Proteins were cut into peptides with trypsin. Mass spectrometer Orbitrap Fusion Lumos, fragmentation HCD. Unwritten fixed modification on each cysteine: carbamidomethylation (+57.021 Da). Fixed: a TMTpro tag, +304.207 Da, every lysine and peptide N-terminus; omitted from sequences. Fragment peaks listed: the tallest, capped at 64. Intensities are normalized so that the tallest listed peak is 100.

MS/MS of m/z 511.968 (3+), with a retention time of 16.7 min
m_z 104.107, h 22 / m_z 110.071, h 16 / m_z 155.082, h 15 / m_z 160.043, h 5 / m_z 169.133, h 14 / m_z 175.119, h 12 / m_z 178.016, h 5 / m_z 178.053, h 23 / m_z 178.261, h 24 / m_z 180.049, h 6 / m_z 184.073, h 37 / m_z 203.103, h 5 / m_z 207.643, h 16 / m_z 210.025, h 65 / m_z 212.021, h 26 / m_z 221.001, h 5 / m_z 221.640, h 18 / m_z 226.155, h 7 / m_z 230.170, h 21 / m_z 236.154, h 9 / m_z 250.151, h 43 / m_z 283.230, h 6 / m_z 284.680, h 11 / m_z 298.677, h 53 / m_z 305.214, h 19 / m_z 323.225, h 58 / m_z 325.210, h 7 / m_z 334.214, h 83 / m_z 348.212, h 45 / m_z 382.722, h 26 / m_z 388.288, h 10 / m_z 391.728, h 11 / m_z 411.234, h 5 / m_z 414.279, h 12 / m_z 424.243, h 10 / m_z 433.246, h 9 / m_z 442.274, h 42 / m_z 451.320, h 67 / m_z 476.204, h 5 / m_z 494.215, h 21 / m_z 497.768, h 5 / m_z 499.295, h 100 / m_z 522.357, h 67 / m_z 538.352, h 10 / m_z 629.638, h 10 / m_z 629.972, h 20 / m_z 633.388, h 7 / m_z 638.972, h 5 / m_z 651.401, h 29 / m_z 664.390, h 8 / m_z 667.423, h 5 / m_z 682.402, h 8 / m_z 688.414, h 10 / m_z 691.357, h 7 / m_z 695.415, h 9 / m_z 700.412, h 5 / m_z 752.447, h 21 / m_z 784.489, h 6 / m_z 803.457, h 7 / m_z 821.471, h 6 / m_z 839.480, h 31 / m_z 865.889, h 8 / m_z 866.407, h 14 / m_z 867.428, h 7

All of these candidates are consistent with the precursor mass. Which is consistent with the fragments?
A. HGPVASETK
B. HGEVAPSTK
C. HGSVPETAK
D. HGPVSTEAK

Answer: D
Per candidate, the matched b and y ions number 9 for A, 5 for B, 8 for C and 13 for D.

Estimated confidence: firm
Fragment matches:
| m/z | ion |
|---|---|
| 499.295 | b2 |
| 451.320 | y1 |
| 522.357 | y2 |
| 298.677 | b3(2+) |
| 348.212 | b4(2+) |
| 250.151 | b2(2+) |
| 442.274 | b1 |
| 839.480 | y5 |
| 651.401 | y3 |
| 382.722 | b5-H2O(2+) |
| 752.447 | y4 |
| 305.214 | intact tag |
| 221.640 | b1(2+) |
| 110.071 | imm. H |
| 155.082 | internal-GP |
| 414.279 | a1 |
| 391.728 | b5(2+) |
| 433.246 | b6-H2O(2+) |
| 695.415 | b4 |
| 633.388 | y3-H2O |
| 821.471 | y5-H2O |
| 667.423 | a4 |
| 497.768 | b7-H2O(2+) |
| 411.234 | y5-H2O(2+) |